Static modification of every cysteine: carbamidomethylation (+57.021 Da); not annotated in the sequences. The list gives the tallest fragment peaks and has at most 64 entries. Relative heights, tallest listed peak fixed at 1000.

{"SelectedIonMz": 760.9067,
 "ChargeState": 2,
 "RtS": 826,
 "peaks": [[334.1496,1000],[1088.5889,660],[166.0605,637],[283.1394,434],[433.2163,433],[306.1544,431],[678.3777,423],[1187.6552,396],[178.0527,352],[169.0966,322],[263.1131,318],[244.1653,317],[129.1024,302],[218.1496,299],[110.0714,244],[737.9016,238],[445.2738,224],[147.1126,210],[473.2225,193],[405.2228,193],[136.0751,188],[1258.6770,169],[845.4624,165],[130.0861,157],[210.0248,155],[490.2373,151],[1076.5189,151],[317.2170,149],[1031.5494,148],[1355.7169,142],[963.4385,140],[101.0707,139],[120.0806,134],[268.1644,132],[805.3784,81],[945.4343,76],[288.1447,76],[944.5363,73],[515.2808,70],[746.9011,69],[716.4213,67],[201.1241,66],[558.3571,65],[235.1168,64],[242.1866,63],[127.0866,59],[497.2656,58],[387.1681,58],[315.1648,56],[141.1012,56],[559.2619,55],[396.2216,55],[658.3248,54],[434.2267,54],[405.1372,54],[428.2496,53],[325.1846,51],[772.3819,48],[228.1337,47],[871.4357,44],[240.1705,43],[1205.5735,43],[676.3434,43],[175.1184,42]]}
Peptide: (+27.99)-HPAVGSVESAIQVAK
Chance of being right: 0.90
PTMs: formylation on the N-terminus | Theoretical neutral mass: 1519.7995 Da | Matched intensity: 76% | Backbone bonds with an ion: 13 of 14 | Species: Dictyostelium discoideum | Precursor neutral mass: 1519.799 Da | Stretches of unproven order: S9-A10
Assigned peaks:
- b3, 334.1496
- y11, 1088.5889
- b1, 166.0605
- b4, 433.2163
- a3, 306.1544
- y14^2, 678.3777
- y12, 1187.6552
- PA internal, 169.0966
- b2, 263.1131
- y1-18, 129.1024
- y2, 218.1496
- immonium H, 110.0714
- y4, 445.2738
- y1, 147.1126
- b10-18^2, 473.2225
- a4, 405.2228
- y13, 1258.6770
- y8, 845.4624
- y1-17, 130.0861
- b5, 490.2373
- b11, 1076.5189
- y3, 317.2170
- y10, 1031.5494
- b10, 963.4385
- immonium Q, 101.0707
- PAV internal, 268.1644
- b8, 805.3784
- b10-18, 945.4343
- y9, 944.5363
- y7, 716.4213
- y2-17, 201.1241
- y5, 558.3571
- a2, 235.1168
- AVGS internal, 315.1648
- PA-28 internal, 141.1012
- b6-18, 559.2619
- b7-18, 658.3248
- y4-17, 428.2496
- PAVG internal, 325.1846
- QV internal, 228.1337
- b7, 676.3434

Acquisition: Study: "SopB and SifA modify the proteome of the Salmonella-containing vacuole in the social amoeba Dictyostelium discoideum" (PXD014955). The study covers Dictyostelium discoideum and Salmonella enterica subsp. enterica serovar Typhimurium str. 14028S. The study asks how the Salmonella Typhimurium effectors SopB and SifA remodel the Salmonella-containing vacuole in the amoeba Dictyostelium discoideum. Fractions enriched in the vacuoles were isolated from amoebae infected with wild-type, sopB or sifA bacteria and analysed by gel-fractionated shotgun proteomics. Sample conditions: fraction: gel slice 1. Digestion was done with trypsin. The fragmentation method was HCD, and the measurements were made on Q Exactive.